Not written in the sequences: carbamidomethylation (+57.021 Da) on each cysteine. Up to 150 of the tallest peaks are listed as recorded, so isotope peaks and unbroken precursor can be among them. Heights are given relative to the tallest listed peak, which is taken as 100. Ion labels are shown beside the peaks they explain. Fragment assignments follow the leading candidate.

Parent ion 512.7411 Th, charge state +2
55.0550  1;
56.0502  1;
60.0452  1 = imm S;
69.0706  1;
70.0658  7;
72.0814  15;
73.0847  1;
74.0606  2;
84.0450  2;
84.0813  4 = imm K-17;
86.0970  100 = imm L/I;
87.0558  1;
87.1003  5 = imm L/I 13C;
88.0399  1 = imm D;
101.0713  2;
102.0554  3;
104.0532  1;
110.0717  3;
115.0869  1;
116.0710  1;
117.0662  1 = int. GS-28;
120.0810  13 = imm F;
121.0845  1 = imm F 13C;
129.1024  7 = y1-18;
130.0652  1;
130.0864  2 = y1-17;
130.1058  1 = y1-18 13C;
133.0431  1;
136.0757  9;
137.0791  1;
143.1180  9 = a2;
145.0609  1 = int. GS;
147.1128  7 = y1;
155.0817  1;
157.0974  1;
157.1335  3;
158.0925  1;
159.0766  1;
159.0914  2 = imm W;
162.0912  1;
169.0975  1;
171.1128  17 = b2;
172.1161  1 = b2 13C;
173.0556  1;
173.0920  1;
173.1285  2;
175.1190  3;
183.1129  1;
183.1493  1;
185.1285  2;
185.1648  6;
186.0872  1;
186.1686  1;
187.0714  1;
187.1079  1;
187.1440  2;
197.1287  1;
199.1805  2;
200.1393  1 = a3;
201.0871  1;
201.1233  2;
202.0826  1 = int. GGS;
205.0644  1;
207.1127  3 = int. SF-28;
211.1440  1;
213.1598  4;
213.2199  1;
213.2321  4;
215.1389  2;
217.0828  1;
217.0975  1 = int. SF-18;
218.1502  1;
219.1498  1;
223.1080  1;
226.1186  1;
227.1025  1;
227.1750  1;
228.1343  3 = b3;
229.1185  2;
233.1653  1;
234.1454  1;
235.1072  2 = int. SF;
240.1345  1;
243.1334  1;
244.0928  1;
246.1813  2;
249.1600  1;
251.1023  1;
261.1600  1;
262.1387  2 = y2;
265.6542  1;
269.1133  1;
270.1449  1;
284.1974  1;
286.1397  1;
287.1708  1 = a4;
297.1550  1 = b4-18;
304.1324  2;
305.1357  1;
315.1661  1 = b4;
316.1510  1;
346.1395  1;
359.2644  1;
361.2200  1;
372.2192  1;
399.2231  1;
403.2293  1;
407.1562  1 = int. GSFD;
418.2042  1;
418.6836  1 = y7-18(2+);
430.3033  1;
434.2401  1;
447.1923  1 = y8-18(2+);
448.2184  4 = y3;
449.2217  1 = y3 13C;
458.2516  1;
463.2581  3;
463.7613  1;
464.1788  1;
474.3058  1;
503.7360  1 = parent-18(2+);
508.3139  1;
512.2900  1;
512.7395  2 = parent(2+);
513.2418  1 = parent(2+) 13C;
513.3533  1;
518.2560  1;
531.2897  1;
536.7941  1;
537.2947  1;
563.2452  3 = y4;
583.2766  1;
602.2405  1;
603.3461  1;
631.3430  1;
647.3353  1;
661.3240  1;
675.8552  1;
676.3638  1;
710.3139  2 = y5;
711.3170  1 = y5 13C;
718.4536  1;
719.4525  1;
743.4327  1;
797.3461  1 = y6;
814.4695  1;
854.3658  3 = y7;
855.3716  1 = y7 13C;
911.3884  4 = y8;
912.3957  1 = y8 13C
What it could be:
1) LGGSFDWDK (0.99)
PTMs: none | Molecular formula: C47H65N11O15 | Share of listed intensity explained: 60% | Bonds covered: 8 of 8 | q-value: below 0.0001 | Observed mass: 1023.468 Da | Order not shown by the fragments: none

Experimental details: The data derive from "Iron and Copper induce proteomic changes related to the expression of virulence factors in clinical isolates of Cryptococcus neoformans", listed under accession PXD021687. The sample originates from Cryptococcus neoformans VNI. Recorded for this sample: strain: clinical isolate 2807 (VNI); material: cytoplasmic protein extract of yeast cells; medium: minimal medium. Digestion enzyme: trypsin. Data acquired on Q Exactive HF.